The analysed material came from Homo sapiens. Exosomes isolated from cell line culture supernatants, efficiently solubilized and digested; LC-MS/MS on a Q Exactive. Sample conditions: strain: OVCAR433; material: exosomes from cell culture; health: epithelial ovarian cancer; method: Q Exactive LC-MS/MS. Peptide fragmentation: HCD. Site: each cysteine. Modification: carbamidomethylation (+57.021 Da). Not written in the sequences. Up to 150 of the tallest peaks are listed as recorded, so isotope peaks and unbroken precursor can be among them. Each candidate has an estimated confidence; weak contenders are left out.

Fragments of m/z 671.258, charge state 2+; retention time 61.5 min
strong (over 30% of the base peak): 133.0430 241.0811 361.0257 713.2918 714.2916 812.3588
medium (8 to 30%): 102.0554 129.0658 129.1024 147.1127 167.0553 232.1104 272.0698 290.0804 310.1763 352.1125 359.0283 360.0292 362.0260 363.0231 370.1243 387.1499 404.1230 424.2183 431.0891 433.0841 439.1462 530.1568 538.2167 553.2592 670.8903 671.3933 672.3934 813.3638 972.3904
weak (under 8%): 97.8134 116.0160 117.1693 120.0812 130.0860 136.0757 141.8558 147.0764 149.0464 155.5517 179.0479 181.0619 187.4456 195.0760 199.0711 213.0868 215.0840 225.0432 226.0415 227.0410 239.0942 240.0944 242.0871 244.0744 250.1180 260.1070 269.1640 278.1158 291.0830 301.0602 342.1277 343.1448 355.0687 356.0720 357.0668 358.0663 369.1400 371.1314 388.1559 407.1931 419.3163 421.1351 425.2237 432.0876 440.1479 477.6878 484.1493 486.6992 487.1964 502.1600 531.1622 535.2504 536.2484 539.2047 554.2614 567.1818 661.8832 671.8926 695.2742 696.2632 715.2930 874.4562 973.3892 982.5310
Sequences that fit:
1. [Gln->pyro-Glu]-QEECVCENYK | confident
Molecular formula: C54H80N14O22S2
Calculated monoisotopic mass: 1340.5013 Da
Matched intensity: 60%
Backbone bonds with an ion: 8 of 9
Source protein: Epithelial cell adhesion molecule (EPCAM, P16422)
Taxon: Homo sapiens
Ions assigned: 102.06 [imm E]; 129.10 [y1-H2O+]; 130.09 [y1-NH3+]; 133.04 [imm C(cam)]; 136.08 [imm Y]; 147.11 [y1+]; 213.09 [a2+]; 232.11 [CV-CO internal]; 241.08 [b2+]; 242.09 [b2+ isotope]; 250.12 [NY-CO internal]; 260.11 [CV internal]; 272.07 [EC-H2O internal]; 278.12 [NY internal]; 290.08 [EC internal]; 291.08 [EC internal isotope]; 310.18 [y2+]; 342.13 [a3+]; 352.11 [b3-H2O+]; 370.12 [b3+]; 371.13 [b3+ isotope]; 404.12 [CEN internal]; 407.19 [y3-NH3+]; 424.22 [y3+]; 425.22 [y3+ isotope]; 486.70 [y7++]; 487.20 [y7++ isotope]; 502.16 [a4+]; 530.16 [b4+]; 531.16 [b4+ isotope]; 535.25 [y4-H2O+]; 553.26 [y4+]; 554.26 [y4+ isotope]; 696.26 [y5-NH3+]; 713.29 [y5+]; 714.29 [y5+ isotope]; 715.29 [y5+ 2nd isotope]; 812.36 [y6+]; 813.36 [y6+ isotope]; 972.39 [y7+]; 973.39 [y7+ isotope]